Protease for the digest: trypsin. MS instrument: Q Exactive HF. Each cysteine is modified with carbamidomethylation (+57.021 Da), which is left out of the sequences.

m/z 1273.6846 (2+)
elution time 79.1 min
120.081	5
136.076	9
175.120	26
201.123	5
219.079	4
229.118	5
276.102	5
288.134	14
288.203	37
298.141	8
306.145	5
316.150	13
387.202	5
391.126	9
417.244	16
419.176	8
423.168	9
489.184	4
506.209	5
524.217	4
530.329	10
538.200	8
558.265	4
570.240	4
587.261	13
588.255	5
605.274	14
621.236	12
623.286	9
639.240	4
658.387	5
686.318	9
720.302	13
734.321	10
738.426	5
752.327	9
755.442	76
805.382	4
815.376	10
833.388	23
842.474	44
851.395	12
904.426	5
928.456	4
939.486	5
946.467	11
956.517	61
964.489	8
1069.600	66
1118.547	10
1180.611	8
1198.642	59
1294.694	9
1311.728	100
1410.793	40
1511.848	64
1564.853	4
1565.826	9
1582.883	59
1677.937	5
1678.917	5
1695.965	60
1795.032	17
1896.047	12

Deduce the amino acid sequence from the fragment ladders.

The 2+ precursor ion, m/z 1273.6846, has neutral mass 2545.355 Da.

y series from the C-terminal end, starting value H2O + H+ (19.018):
y1 175.120: +156.102 = R
y2 288.203: +113.083 = L/I
y3 417.244: +129.041 = E
y4 530.329: +113.085 = L/I
y ion 658.387: +128.058 = a gap, perhaps Q, or A + G
y ion 755.442: +97.055 = P
y ion 842.474: +87.032 = S
y ion 956.517: +114.043 = N
y ion 1069.600: +113.083 = L/I
y ion 1198.642: +129.042 = E
y ion 1311.728: +113.086 = L/I
y ion 1410.793: +99.065 = V
y ion 1511.848: +101.055 = T
y ion 1582.883: +71.035 = A
y ion 1695.965: +113.082 = L/I
y ion 1795.032: +99.067 = V
Delta (MH+ - last y): 751.33 = a gap, not read here

b series, N-terminal end first, starting from the mass of a proton (1.007):
b2 229.118: +228.111 = a gap, perhaps D + L/I, or E + V, or M + P
b3 316.150: +87.032 = S
b ion 752.327: +436.177 = a gap, not read here
b ion 851.395: +99.068 = V
b ion 964.489: +113.094 = L/I

Reading, N- to C-terminus: <228.111>S<436.177>VLATVLELNSP<128.058>LELR (unresolved stretches are given as masses). Read L as L or I.

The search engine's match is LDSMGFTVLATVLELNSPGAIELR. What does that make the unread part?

228.111 = LD (calculated 228.111)
436.177 = MGFT (calculated 436.178)
128.058 = GA (calculated 128.059)
Total: 2545.346 Da calculated, 2545.355 Da from the precursor.

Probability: 0.99
Fragment ions:
- immonium F, 120.081
- y1, 175.120
- a2, 201.123
- internal SM, 219.079
- b2, 229.118
- internal SMG, 276.102
- internal GFT-H2O, 288.134
- y2, 288.203
- b3-H2O, 298.141
- internal GFT, 306.145
- b3, 316.150
- internal DSMG, 391.126
- y3, 417.244
- internal SMGF, 423.168
- y4, 530.329
- y6, 658.387
- b7-H2O, 734.321
- b7, 752.327
- y7, 755.442
- b8-H2O, 833.388
- y8, 842.474
- b8, 851.395
- y9-NH3, 939.486
- b9-H2O, 946.467
- y9, 956.517
- b9, 964.489
- y10, 1069.600
- b11-H2O, 1118.547
- y11, 1198.642
- y12-NH3, 1294.694
- y12, 1311.728
- y13, 1410.793
- y14, 1511.848
- y15, 1582.883
- y16, 1695.965
- y17, 1795.032